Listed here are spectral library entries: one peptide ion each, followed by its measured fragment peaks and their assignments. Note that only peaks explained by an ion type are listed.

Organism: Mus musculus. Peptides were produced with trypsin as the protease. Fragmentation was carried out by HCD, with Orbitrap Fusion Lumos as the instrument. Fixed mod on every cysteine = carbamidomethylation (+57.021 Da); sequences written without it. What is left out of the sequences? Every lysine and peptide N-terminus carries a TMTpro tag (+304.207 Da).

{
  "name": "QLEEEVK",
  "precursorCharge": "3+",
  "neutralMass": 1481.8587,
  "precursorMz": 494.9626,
  "m_z": [102.055,215.139,226.164,231.098,241.082,243.134,259.093,275.699,305.215,405.279,433.274,451.321,518.364,529.332,546.358,550.390,647.406,661.422,675.401,679.433,776.449,786.432,790.464,804.444,808.476,905.493,915.477,933.487],
  "int": [261,13,16,34,160,37,121,27,99,46,642,999,69,33,446,335,50,36,406,92,45,13,33,291,65,42,14,207],
  "ion": ["immonium E","internal LE-CO","y1^2","internal EE-CO","internal EE-H2O","internal LE","internal EE","y2^2","tag ion","a1","b1","y1","a2","b2-NH3","b2","y2","a3","y3-H2O","b3","y3","a4","b4-H2O","y4-H2O","b4","y4","a5","b5-H2O","b5"]
}
Probability correct: 99%

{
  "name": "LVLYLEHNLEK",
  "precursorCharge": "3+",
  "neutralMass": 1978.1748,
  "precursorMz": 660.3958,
  "m_z": [102.055,110.071,136.076,249.098,252.109,267.109,305.215,365.193,380.193,381.153,390.304,418.299,451.320,464.263,472.778,494.235,517.367,537.302,562.353,580.363,586.855,602.457,630.452,643.876,654.394,654.724,693.447,700.419,764.939,765.520,790.466,793.515,807.491,906.599,944.550,1007.647,1035.643,1055.580,1073.594,1186.680,1349.742],
  "int": [54,939,379,68,206,100,288,38,39,53,119,406,757,100,280,79,589,49,137,639,339,41,999,478,58,168,583,88,62,106,126,926,650,448,194,71,849,41,100,71,38],
  "ion": ["immonium E","immonium H","immonium Y","internal EH-H2O","internal HN","internal EH","tag ion","internal HNL","internal LEH","internal EHN","a1","b1","y1","y5-NH3^2","y5^2","internal LEHN","b2","y6^2","y2-H2O","y2","b7^2","a3","b3","b8^2","p-H2O^3","p-NH3^3","y3","b9^2","b10^2","a4","y4-NH3","b4","y4","b5","y5","a6","b6","y6-H2O","y6","y7","y8"]
}
Probability correct: 90%

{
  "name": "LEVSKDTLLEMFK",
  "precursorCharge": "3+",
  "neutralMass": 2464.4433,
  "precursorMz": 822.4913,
  "m_z": [120.081,305.215,390.303,418.300,451.321,547.340,598.391,640.891,646.412,691.412,733.447,747.961,804.501,816.486,858.473,869.021,934.543,953.543,971.556,1008.077,1084.652,1185.687,1300.726],
  "int": [159,390,81,197,999,176,183,213,124,108,61,138,144,50,169,248,72,42,170,78,45,64,114],
  "ion": ["immonium F","tag ion","a1","b1","y1","b2","y2","b6^2","b3","b7^2","b4","b8^2","b9^2","p-H2O^3","y4","b10^2","b11^2","y5-H2O","y5","b12^2","y6","y7","y8"]
}
Probability correct: 99%

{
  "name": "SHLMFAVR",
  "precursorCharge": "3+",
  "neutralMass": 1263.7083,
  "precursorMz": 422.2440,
  "m_z": [104.053,110.071,112.087,120.081,143.118,158.092,171.113,175.119,191.118,217.137,219.113,245.132,251.121,256.151,257.161,265.157,274.188,279.116,305.215,321.699,328.199,345.224,350.153,364.252,387.218,392.201,392.247,437.240,475.267,492.293,501.311,511.296,529.306,606.303,623.335,642.386,736.417,873.474],
  "int": [54,994,38,291,57,188,50,699,54,110,139,73,128,87,244,466,86,149,616,119,126,137,262,173,34,47,999,41,79,582,243,201,757,46,809,33,281,36],
  "ion": ["immonium M","immonium H","immonium R-NH3","immonium F","internal AV-CO","y1-NH3","internal AV","y1","internal FA-CO","internal LM-CO","internal FA","internal LM","internal MF-CO","b2-H2O^2","y2-NH3","b2^2","y2","internal MF","tag ion","b3^2","y3-NH3","y3","internal MFA","a1","b4^2","internal LMF","b1","y7^2","y4-NH3","y4","a2","b2-H2O","b2","y5-NH3","y5","b3","y6","y7"]
}
Probability correct: 99%